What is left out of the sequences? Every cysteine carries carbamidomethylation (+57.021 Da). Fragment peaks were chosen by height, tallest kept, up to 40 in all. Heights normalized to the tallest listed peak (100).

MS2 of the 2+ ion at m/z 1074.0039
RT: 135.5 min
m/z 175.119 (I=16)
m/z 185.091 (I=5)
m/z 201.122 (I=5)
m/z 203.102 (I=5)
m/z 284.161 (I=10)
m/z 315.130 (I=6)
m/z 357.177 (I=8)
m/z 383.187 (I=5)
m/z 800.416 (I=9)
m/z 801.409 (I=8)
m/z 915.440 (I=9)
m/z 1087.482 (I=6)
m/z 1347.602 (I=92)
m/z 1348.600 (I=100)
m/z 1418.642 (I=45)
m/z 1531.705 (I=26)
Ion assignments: 175.119 (y1+ +R), 915.440 (y6+), 1087.482 (y8+ +GD), 1418.642 (y11+ +APY), 1531.705 (y12+ +L), 203.102 (b2+ +TT), 800.416 (b8+), 1347.602 (b13+), 185.091 (b2-H2O+), 284.161 (b3-H2O+), 201.122 (internal TV), 315.130 (internal ANE), 357.177 (internal NEL), 1348.600 (b13+ iso1)
Putative IDs: {"TTVANELAPYGDDWYYIR": "90%"}
Calculated monoisotopic mass: 2146.0007 Da | Explained intensity: 96% | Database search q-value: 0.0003 | Measured neutral mass: 2145.993 Da | Order not fixed by the main ion series: V3-E6, P9-Y10, G11-D12, W14-I17

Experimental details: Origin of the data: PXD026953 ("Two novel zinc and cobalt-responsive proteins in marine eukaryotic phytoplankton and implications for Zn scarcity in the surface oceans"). The sample: organism: Thalassiosira pseudonana; strain: CCMP1335; material: whole cells; treatment: cobalt added (no zinc); time: log phase; medium: EDTA-buffered trace metal seawater medium. Protease: trypsin. For these measurements the instrument was Q Exactive.